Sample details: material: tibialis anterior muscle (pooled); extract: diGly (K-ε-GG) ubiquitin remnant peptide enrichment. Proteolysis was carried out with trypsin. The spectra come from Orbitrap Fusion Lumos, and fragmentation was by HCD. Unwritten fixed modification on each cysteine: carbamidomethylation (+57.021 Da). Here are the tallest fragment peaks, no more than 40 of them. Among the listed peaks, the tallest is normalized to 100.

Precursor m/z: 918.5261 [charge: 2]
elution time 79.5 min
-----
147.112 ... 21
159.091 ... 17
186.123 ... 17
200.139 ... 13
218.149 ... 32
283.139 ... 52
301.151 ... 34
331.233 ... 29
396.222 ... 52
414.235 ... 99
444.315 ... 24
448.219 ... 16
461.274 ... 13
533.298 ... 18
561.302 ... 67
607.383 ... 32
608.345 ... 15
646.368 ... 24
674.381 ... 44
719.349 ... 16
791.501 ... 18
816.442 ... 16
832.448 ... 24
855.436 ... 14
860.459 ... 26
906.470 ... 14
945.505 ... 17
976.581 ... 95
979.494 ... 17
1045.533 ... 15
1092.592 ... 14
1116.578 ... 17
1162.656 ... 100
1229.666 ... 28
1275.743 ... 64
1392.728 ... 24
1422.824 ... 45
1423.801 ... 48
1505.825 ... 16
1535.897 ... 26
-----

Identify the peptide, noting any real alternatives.
DGKLFLWGQALYIIAK (prob. 99%)

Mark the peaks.
m/z 147.112: y(1)
m/z 159.091: immonium W
m/z 186.123: internal GK
m/z 200.139: y(2)-H2O
m/z 218.149: y(2)
m/z 283.139: b(3)-H2O
m/z 301.151: b(3)
m/z 331.233: y(3)
m/z 396.222: b(4)-H2O
m/z 414.235: b(4)
m/z 444.315: y(4)
m/z 461.274: internal ALYI
m/z 561.302: b(5)
m/z 607.383: y(5)
m/z 674.381: b(6)
m/z 791.501: y(7)
m/z 860.459: b(7)
m/z 976.581: y(9)
m/z 1045.533: b(9)
m/z 1116.578: b(10)
m/z 1162.656: y(10)
m/z 1229.666: b(11)
m/z 1275.743: y(11)
m/z 1392.728: b(12)
m/z 1422.824: y(12)
m/z 1505.825: b(13)
m/z 1535.897: y(13)

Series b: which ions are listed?
b3, b4, b5, b6, b7, b9, b10, b11, b12 and b13.

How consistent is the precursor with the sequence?
From the calculated m/z, 918.5245, an error of +1.7 ppm follows.